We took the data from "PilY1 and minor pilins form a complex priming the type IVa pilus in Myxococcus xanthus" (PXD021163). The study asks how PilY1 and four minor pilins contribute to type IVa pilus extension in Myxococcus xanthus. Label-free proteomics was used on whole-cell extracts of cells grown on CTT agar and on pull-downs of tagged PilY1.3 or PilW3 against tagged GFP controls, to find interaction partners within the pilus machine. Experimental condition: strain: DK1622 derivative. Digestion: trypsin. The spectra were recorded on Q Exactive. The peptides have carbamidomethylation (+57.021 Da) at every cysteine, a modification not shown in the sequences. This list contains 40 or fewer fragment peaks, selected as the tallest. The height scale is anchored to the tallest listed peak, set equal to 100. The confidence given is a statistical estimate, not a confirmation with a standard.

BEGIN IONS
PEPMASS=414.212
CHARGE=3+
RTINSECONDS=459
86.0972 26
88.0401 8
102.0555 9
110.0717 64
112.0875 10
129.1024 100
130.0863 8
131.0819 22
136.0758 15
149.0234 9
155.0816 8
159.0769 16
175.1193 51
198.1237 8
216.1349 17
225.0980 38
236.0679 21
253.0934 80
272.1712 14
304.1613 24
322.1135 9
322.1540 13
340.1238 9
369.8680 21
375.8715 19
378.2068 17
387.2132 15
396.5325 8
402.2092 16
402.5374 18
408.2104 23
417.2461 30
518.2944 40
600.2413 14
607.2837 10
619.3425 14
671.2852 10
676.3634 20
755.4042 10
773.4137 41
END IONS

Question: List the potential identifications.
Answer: DHSKPGTTLER
Confidence in the match: 90%

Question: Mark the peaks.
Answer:
86.0972 → Imm-L/I
88.0401 → a1
102.0555 → Imm-E
110.0717 → Imm-H
112.0875 → Imm-R-NH3
131.0819 → int(GT-CO)
155.0816 → int(PG)
159.0769 → int(GT)
175.1193 → y1
198.1237 → int(SK-H2O)
216.1349 → int(SK)
225.0980 → a2
253.0934 → b2
304.1613 → y2
322.1135 → b3-H2O
340.1238 → b3
375.8715 → y10³⁺
378.2068 → y7-H2O²⁺
387.2132 → y7²⁺
408.2104 → parent-H2O³⁺
417.2461 → y3
518.2944 → y4
619.3425 → y5
676.3634 → y6
755.4042 → y7-H2O
773.4137 → y7